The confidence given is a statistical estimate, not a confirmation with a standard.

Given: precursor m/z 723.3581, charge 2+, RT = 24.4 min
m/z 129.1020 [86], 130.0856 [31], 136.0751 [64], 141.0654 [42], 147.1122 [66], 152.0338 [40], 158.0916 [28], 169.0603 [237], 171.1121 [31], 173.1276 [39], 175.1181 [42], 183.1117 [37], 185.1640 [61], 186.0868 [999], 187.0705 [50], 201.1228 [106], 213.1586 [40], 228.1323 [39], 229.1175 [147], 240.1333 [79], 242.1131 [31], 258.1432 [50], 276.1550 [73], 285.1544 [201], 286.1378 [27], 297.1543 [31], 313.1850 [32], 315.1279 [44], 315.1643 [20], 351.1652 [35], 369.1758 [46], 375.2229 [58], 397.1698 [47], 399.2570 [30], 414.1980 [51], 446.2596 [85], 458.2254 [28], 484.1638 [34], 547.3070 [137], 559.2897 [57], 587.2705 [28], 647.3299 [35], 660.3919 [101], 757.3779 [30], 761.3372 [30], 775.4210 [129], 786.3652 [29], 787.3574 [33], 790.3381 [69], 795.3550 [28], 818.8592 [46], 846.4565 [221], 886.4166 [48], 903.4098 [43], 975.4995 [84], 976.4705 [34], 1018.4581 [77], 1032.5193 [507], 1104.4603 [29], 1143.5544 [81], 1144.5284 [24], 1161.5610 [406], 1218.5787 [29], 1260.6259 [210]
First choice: GQVEGEADITAVEK
Match confidence: high
Chemical formula: C60H100N16O25
Precursor error: -2.0 ppm
Explained intensity: 75%
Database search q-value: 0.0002
Measured neutral mass: 1444.702 Da
Identified fragments: 129.10 is y1-H2O | 130.09 is y1-NH3 | 147.11 is y1 | 158.09 is a2 | 169.06 is b2-NH3 | 171.11 is int(AV) | 186.09 is b2 | 187.07 is int(EG) | 201.12 is int(VE-CO) | 228.13 is int(QV) | 229.12 is int(VE) | 258.14 is y2-H2O | 276.16 is y2 | 285.15 is b3 | 286.14 is int(VEG) | 375.22 is y3 | 397.17 is b4-NH3 | 414.20 is b4 | 446.26 is y4 | 547.31 is y5 | 660.39 is y6 | 775.42 is y7 | 846.46 is y8 | 975.50 is y9 | 1032.52 is y10 | 1143.55 is y11-H2O | 1144.53 is y11-NH3 | 1161.56 is y11 | 1260.63 is y12

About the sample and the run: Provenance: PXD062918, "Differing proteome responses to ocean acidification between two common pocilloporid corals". The sample was sourced from Stylophora pistillata. Sample conditions: material: whole body tissue; treatment: seawater pCO2 ~940 ppm; time: 62 days; medium: seawater at 28 C; method: Q Exactive HF, label-free. The proteins underwent trypsin digestion. The technique used to fragment the peptides was HCD.